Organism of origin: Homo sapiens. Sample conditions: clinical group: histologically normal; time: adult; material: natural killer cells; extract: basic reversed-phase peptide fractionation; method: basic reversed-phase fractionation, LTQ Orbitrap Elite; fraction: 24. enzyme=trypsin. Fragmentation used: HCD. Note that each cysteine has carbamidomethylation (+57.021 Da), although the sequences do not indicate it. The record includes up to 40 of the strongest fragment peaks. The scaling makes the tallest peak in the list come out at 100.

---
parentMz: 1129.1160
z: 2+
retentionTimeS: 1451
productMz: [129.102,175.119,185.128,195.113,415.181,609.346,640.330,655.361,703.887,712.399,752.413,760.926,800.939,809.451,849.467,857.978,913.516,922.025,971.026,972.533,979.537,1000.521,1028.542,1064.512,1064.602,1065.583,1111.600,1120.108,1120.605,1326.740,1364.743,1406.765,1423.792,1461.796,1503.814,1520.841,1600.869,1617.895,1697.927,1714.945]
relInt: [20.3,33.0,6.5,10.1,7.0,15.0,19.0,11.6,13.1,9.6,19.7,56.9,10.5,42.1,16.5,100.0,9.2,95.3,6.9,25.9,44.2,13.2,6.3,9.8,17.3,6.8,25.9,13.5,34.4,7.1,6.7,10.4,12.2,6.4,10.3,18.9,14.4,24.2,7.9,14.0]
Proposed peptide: ALDDKPPPPPPPVGNRPSIHR - 99%
Modified residues: none
Explained intensity: 84%
From protein: WAS/WASL-interacting protein family member 1 (WIPF1, O43516)
Position in protein: 259-279
Organism: Homo sapiens
Measured neutral mass: 2256.217 Da
Stretches of unproven order: A1-L2, P11-R16, P17-H20
Fragment ions:
175.119	y1
185.128	b2
195.113	int PP
415.181	b4
609.346	y5
640.330	b6
655.361	y12-17^2+
703.887	y13-17^2+
712.399	y13^2+
752.413	y14-17^2+
760.926	y14^2+
800.939	y15-17^2+
809.451	y15^2+
849.467	y16-17^2+
857.978	y16^2+
913.516	y17-17^2+
922.025	y17^2+
971.026	y18-17^2+
979.537	y18^2+
1028.542	b10
1120.108	precursor-18^2+
1120.605	precursor-17^2+
1326.740	y12
1406.765	y13-17
1423.792	y13
1503.814	y14-17
1520.841	y14
1600.869	y15-17
1617.895	y15
1697.927	y16-17
1714.945	y16